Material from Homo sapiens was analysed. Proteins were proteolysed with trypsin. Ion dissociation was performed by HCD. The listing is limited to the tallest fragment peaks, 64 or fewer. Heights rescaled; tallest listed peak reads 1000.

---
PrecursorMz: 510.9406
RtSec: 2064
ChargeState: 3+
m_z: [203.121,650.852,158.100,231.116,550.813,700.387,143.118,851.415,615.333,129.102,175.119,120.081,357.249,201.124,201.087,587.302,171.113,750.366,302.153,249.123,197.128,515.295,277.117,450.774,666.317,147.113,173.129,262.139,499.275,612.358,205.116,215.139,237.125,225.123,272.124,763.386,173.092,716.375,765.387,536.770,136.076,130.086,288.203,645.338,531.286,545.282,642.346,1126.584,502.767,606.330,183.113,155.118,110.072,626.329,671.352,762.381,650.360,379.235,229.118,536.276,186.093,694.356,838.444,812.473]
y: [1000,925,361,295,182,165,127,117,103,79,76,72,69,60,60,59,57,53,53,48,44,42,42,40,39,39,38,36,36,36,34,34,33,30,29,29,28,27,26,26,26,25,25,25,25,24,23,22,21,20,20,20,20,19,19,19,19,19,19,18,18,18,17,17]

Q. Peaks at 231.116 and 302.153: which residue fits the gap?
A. Taking the difference yields 71.037, in agreement with alanine (A), residue mass 71.037.

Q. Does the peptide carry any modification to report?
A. No, nothing to report.

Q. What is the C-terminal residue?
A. R, arginine.

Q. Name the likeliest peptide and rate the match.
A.
1) MVAEAEATVLGQRR (confident, 99%)

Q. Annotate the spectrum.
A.
internal-VA-CO: 143.118
internal-VA: 171.113
internal-AT: 173.092
internal-TV-CO: 173.129
y1: 175.119
internal-TV-H2O: 183.113
internal-AE: 201.087
internal-TV: 201.124
a2: 203.121
b2: 231.116
internal-AEA: 272.124
b3: 302.153
y8(2+): 450.774
y4-NH3: 499.275
y9(2+): 515.295
y10(2+): 550.813
y11-H2O(2+): 606.330
y5-NH3: 612.358
y11(2+): 615.333
y12(2+): 650.852
y13(2+): 700.387
y7-NH3: 812.473

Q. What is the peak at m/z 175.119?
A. The annotation at m/z 175.119 is y1, which stands for the last residue (R), charge 1+.

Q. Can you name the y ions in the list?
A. y1, y8, y9, y10, y11, y12 and y13.

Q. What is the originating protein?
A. Cingulin (CGN, Q9P2M7), residues 705 to 718.

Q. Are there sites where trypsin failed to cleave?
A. Yes, 1: after R13.